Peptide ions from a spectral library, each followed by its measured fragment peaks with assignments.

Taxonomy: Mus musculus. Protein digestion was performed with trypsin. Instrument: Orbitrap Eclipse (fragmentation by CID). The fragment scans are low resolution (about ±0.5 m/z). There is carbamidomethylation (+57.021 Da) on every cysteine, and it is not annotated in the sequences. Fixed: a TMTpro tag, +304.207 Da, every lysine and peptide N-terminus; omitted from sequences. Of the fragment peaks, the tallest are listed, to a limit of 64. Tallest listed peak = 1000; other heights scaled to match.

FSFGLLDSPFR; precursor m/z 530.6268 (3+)
{856.71, 549} [b5+]
{855.63, 27}
{803.80, 26}
{764.50, 18}
{744.65, 38} [b4+ isotope]
{743.47, 376} [b4+]
{742.43, 27}
{735.44, 41} [y6+ isotope]
{734.50, 245} [y6+]
{716.49, 111}
{711.95, 31}
{708.46, 31}
{686.43, 70} [b3+]
{679.07, 51}
{669.85, 21}
{654.56, 19}
{636.42, 26}
{622.30, 154} [y5+ isotope]
{621.30, 732} [y5+]
{604.22, 43} [y5-H2O+ isotope]
{603.38, 153} [y5-H2O+]
{586.52, 192} [b8++]
{585.40, 36}
{574.01, 22}
{542.85, 74}
{539.26, 29}
{523.46, 47}
{522.37, 55}
{521.80, 215}
{521.14, 34}
{519.19, 26}
{518.62, 34}
{516.44, 23}
{514.59, 103}
{512.88, 39}
{508.19, 22}
{507.40, 25} [y4+ isotope]
{506.32, 221} [y4+]
{502.57, 24}
{495.79, 18}
{487.24, 22}
{485.46, 1000} [b6++]
{481.41, 24}
{479.25, 20}
{473.58, 41}
{464.12, 20}
{453.17, 36}
{452.31, 57} [b1+]
{451.22, 38}
{448.37, 23}
{443.97, 23}
{428.85, 485} [b5++]
{424.47, 36}
{420.12, 18} [y3+ isotope]
{419.25, 142} [y3+]
{417.44, 110}
{414.85, 24}
{401.32, 28} [y3-H2O+]
{382.86, 25}
{372.27, 80} [b4++]
{367.76, 122} [y6++]
{358.81, 94} [y6-H2O++]
{318.71, 29}
{288.30, 22}
Estimated confidence: 0.99

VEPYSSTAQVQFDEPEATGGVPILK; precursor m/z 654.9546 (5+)
{1132.48, 57}
{944.47, 125}
{943.75, 188} [b14++]
{935.57, 56}
{925.83, 85}
{903.78, 79}
{897.72, 170}
{880.43, 71}
{833.55, 212}
{827.65, 167}
{822.46, 195}
{821.53, 281} [b12++]
{815.44, 107} [y13++]
{800.34, 66}
{794.37, 88}
{793.47, 75} [b4+]
{776.43, 59}
{775.50, 169}
{774.58, 243} [y4+]
{762.62, 210}
{756.67, 68} [y4-H2O+]
{748.06, 183}
{728.66, 104}
{711.67, 69}
{706.29, 217}
{701.76, 75}
{697.47, 56}
{693.67, 342} [y11++]
{684.33, 586} [b10++]
{677.89, 72}
{643.46, 131}
{634.67, 140}
{630.29, 93} [b3+]
{629.59, 98}
{625.34, 65}
{620.72, 56}
{613.22, 55}
{612.32, 81}
{589.94, 71}
{580.39, 73}
{570.48, 110}
{567.31, 57}
{565.85, 168}
{564.60, 460} [y2+]
{563.32, 54}
{562.56, 63}
{561.95, 157}
{561.37, 238}
{544.86, 75}
{538.19, 64}
{534.58, 60}
{533.45, 118} [b2+]
{526.37, 113}
{525.63, 52}
{516.96, 74}
{495.10, 97}
{494.39, 80} [y7++]
{466.26, 61}
{462.95, 156}
{452.42, 99} [y1+ isotope]
{451.37, 660} [y1+]
{440.87, 92}
{387.98, 1000} [y4++]
{282.75, 85} [y2++]
Estimated confidence: 0.99

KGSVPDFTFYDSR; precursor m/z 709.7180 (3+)
{1711.86, 28}
{1391.64, 40}
{1261.88, 33}
{1259.68, 47}
{1258.58, 45}
{1148.54, 175}
{1147.52, 179} [y9+]
{1130.60, 27}
{1037.02, 49}
{1032.18, 25}
{1002.48, 46}
{1000.96, 24}
{999.71, 32}
{998.46, 50}
{987.79, 37}
{987.03, 653}
{986.23, 754}
{984.48, 1000}
{980.68, 45} [b4+]
{978.11, 37}
{977.40, 87} [b12++]
{976.28, 25}
{975.36, 69}
{949.92, 51}
{948.24, 102}
{936.38, 150}
{935.47, 140} [y7+]
{934.11, 975}
{933.44, 416} [b11++]
{924.93, 35}
{895.35, 24}
{894.32, 115}
{893.03, 85}
{887.46, 27}
{886.38, 39}
{876.15, 35} [b10++]
{861.86, 25}
{832.68, 34}
{825.49, 24}
{794.96, 39}
{794.32, 29}
{785.96, 39}
{740.35, 64}
{721.51, 33}
{720.80, 33}
{701.12, 26}
{697.99, 40}
{693.82, 49}
{689.10, 58}
{683.73, 69}
{678.61, 104}
{675.87, 24}
{675.37, 39}
{674.83, 115}
{670.38, 36}
{669.16, 34}
{650.12, 27}
{597.07, 320} [b6++]
{491.51, 41}
{490.80, 293} [b4++]
{476.94, 127}
{441.56, 165} [b3++]
{369.38, 32} [b1++]
{262.12, 209} [y2+]
Estimated confidence: 0.99

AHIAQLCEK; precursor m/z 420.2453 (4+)
{623.03, 20}
{614.50, 135} [b8++]
{582.35, 12}
{581.83, 11}
{580.56, 599} [y2+]
{579.34, 31}
{562.55, 129}
{560.19, 18}
{550.95, 39}
{549.91, 382} [b7++]
{536.34, 14}
{515.19, 14}
{504.46, 161}
{492.65, 13}
{485.35, 14}
{484.44, 18}
{478.82, 186}
{478.17, 169}
{476.69, 11}
{471.39, 13}
{469.96, 1000} [b6++]
{468.99, 12}
{461.63, 18}
{456.29, 19}
{455.49, 25}
{452.80, 16}
{451.44, 589} [y1+]
{450.28, 22}
{413.38, 312} [b5++]
{412.50, 14}
{411.53, 42}
{410.04, 547}
{408.87, 18}
{405.52, 28}
{404.28, 38}
{400.60, 16}
{399.72, 25}
{399.09, 30}
{392.88, 12}
{388.31, 57}
{384.91, 12}
{379.64, 174}
{370.83, 128} [y3++]
{368.37, 15}
{367.73, 19}
{366.94, 604}
{361.77, 94}
{357.67, 173}
{349.45, 30} [b4++]
{337.91, 11}
{336.56, 261}
{320.09, 11}
{319.34, 315}
{313.56, 98} [b3++]
{305.24, 28}
{304.62, 27}
{304.11, 13}
{290.75, 67} [y2++]
{290.02, 33}
{281.74, 146}
{257.11, 19}
{226.24, 56} [y1++]
{199.05, 45}
{194.63, 35}
Estimated confidence: 0.98

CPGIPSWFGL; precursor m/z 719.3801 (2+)
{1102.53, 203} [b7+]
{987.58, 44}
{986.62, 22}
{974.52, 30} [y9+ isotope]
{973.54, 273} [y9+]
{963.03, 19}
{916.45, 38} [b6+]
{870.55, 24}
{869.59, 22}
{839.52, 18}
{822.49, 82}
{821.42, 47}
{799.45, 29}
{798.53, 33}
{733.44, 59} [b4+ isotope]
{732.42, 962} [b4+]
{731.37, 21}
{710.43, 33} [prec-H2O++]
{708.25, 24}
{707.49, 52}
{707.10, 63}
{706.39, 1000} [y6+]
{705.79, 46}
{704.57, 129} [a4+]
{701.44, 82}
{697.93, 16}
{696.32, 25}
{691.45, 52}
{688.16, 53}
{676.16, 18}
{675.39, 40}
{657.22, 23}
{654.79, 18}
{653.93, 122}
{644.78, 20}
{640.26, 37}
{639.35, 40}
{636.98, 17}
{633.56, 18}
{627.36, 16}
{625.45, 352}
{620.38, 46}
{619.37, 83} [b3+]
{611.26, 25}
{606.31, 21}
{604.31, 18}
{599.58, 50}
{598.51, 114}
{575.19, 36}
{569.25, 19}
{568.09, 30}
{566.70, 30}
{551.76, 54}
{542.85, 185}
{522.39, 19}
{518.29, 52}
{489.18, 24}
{465.23, 260} [b1+]
{452.51, 21}
{451.48, 60}
{437.36, 29} [a1+]
{374.33, 16}
{353.31, 18}
{336.11, 49} [y3+]
Estimated confidence: 0.99